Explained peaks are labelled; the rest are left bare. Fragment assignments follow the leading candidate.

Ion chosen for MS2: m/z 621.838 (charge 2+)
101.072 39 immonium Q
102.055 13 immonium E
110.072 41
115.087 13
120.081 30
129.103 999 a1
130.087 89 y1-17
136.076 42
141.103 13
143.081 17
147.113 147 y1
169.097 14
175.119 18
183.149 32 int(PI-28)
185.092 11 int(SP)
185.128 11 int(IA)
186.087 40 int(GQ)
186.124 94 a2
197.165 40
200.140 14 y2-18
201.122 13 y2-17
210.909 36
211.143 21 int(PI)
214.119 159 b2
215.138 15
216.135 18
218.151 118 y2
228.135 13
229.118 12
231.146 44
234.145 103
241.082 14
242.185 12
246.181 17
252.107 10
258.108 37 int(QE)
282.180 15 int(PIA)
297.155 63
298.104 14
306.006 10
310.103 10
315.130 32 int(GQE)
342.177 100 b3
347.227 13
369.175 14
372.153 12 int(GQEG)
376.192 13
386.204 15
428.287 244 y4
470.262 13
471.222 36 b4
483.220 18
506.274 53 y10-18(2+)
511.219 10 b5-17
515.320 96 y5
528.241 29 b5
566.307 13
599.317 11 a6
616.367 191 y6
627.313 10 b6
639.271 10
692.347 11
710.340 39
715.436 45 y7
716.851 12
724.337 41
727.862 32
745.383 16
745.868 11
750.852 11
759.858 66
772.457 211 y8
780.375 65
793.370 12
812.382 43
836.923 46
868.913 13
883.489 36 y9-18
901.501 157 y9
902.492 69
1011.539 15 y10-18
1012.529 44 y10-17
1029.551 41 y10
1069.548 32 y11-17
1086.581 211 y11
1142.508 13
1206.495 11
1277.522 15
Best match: (cam)-VGQEGVTSPIAK [0.80]; alternatively other [0.20]
Precursor neutral mass: 1241.661 Da

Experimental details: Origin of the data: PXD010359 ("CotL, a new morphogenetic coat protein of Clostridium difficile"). This sample is of Clostridioides difficile 630 origin. Sample details: strain: 630; material: spores; extract: total spore proteins, urea 8 M. The proteins had been digested by trypsin. Instrument: Q Exactive HF; fragmentation: HCD.